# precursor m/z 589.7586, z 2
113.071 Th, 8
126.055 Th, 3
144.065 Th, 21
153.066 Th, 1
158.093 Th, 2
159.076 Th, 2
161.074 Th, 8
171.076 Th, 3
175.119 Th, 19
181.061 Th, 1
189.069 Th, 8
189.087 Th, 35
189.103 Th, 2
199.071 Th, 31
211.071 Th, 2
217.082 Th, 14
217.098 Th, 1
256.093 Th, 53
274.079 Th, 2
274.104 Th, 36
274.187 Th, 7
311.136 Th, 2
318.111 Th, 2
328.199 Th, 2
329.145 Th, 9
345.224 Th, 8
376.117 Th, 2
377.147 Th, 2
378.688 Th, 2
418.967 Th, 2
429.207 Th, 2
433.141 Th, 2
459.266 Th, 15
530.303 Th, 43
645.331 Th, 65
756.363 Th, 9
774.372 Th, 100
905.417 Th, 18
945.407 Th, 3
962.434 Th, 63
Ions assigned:
| m/z | ion |
|---|---|
| 158.09 | y1-NH3 |
| 159.08 | int TG |
| 161.07 | int GM-CO |
| 175.12 | y1 |
| 189.07 | int GM |
| 189.09 | a2 |
| 199.07 | b2-H2O |
| 217.08 | b2 |
| 256.09 | b3-H2O |
| 274.10 | b3 |
| 274.19 | y2 |
| 318.11 | int GME |
| 328.20 | y3-NH3 |
| 345.22 | y3 |
| 376.12 | int MED |
| 378.69 | y7-H2O^2 |
| 433.14 | int GMED |
| 459.27 | y4 |
| 530.30 | y5 |
| 645.33 | y6 |
| 756.36 | y7-H2O |
| 774.37 | y7 |
| 905.42 | y8 |
| 945.41 | y9-NH3 |
| 962.43 | y9 |
Peptide call: DTGMEDANAVR
Reliability: firm, 99%
Molecular formula: C45H75N15O20S | Calculated monoisotopic mass: 1177.5034 Da | Precursor error: -0.6 ppm | Intensity explained: 90% | Bonds covered: 9 of 10 | Observed mass: 1177.503 Da | Stretches of unproven order: D1-T2

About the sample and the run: The sample material stems from Homo sapiens. How were the ions fragmented? By HCD.